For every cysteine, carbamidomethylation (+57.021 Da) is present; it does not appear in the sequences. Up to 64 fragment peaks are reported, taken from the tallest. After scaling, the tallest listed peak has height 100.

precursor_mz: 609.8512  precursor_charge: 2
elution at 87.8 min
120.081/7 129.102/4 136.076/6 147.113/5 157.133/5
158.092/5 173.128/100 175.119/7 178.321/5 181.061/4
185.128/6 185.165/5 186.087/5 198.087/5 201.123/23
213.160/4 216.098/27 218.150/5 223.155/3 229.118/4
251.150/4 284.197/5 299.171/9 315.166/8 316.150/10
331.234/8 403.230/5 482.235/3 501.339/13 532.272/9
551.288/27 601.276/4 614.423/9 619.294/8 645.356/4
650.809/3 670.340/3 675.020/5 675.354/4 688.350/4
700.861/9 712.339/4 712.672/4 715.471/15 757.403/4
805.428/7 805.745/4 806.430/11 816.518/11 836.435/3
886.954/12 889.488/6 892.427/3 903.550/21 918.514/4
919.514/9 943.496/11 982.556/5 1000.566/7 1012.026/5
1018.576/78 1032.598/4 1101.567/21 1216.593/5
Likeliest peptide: SIDSTTLGLLAK (secure)
Chemical formula: C53H95N13O19
Theoretical neutral mass: 1217.6867 Da
Error: +0.9 ppm
Explained intensity: 51%
Precursor neutral mass: 1217.688 Da
What each peak is: 129.10 (y1-H2O); 147.11 (y1); 157.13 (int(LA-CO)); 173.13 (a2); 185.13 (int(LA)); 201.12 (b2); 218.15 (y2); 229.12 (int(ID)); 284.20 (int(LGL)); 316.15 (b3); 331.23 (y3); 501.34 (y5); 614.42 (y6); 715.47 (y7); 816.52 (y8); 903.55 (y9); 1000.57 (y10-H2O); 1018.58 (y10)

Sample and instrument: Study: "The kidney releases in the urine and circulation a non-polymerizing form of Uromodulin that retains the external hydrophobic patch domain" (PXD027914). Cleavage enzyme: trypsin. The method of fragmentation was HCD.